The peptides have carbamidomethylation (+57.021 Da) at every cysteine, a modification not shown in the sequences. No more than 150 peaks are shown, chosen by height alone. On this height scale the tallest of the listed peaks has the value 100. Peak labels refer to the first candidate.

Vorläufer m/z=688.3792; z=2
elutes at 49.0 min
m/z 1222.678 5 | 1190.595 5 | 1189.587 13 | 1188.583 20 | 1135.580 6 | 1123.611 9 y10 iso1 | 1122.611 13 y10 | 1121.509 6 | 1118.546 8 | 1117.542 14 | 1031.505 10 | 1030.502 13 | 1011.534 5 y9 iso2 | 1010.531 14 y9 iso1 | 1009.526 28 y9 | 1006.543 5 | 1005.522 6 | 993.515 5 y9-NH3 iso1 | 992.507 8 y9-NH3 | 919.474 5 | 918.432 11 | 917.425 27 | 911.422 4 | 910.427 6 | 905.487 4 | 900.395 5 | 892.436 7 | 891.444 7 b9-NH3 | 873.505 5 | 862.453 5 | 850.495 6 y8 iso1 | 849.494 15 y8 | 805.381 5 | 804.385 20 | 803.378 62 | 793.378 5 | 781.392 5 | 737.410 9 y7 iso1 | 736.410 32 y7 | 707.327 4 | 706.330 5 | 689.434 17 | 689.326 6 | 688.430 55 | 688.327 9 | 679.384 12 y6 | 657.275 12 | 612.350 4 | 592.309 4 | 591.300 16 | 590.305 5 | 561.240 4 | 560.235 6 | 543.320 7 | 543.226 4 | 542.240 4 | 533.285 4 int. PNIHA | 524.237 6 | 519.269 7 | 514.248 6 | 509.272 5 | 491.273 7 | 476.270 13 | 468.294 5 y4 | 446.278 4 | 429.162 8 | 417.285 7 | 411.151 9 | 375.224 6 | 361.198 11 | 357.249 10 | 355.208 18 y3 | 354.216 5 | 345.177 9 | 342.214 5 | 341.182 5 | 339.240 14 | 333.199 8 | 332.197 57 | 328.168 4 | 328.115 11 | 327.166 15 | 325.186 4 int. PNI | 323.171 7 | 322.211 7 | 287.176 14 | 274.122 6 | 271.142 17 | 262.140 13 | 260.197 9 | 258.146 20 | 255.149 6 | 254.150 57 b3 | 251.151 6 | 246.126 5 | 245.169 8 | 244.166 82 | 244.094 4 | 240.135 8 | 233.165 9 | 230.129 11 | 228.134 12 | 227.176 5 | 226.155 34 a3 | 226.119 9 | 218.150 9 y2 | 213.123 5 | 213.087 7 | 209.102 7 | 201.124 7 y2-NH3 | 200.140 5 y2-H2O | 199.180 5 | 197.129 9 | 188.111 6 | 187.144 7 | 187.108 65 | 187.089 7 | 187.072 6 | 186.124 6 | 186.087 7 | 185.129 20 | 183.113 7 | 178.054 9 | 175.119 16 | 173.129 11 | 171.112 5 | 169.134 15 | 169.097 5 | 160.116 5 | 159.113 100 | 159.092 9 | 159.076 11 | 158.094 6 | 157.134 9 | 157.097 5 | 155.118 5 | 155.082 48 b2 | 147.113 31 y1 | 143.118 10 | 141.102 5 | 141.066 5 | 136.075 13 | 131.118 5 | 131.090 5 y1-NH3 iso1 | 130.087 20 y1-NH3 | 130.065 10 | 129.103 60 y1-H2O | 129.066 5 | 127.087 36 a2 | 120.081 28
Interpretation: GPVICIGPNIHAK
Chance of being right: 99%
Other possibilities: none
PTMs: only the fixed ones
Elemental formula: C61H102N18O16S
Precursor mass error: -0.2 ppm
Intensity explained: 27%
Backbone bonds with an ion: 10 of 12
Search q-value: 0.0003
Residues whose order the peaks leave open: G1-P2, P8-N9
Probable second peptide in the scan: SVASLNPDDTIDK, charge 2, m/z 687.84; its peaks: b2 187.108, b3 258.146, y2 262.140, b4 345.177, y3 375.224, y4 476.270, y5 591.300, y6 706.330, y7 803.378, y8 917.425, y9 1030.502, y10 1117.542, y11 1188.583

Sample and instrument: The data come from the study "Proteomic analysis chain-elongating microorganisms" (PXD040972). Cell pellets lysed by bead beating in TEAB/NaDOC/B-PER, TCA precipitation, reduction, alkylation, trypsin digestion, HLB SPE; nanoLC C18 (EASY-nLC 1200) with Q Exactive Plus Orbitrap, DDA top 10, label-free quantification. The sample: organism: Clostridium kluyveri-dominated enrichment culture; material: cell pellet; medium: mineral medium. The sample was digested using trypsin. Fragmentation used: HCD.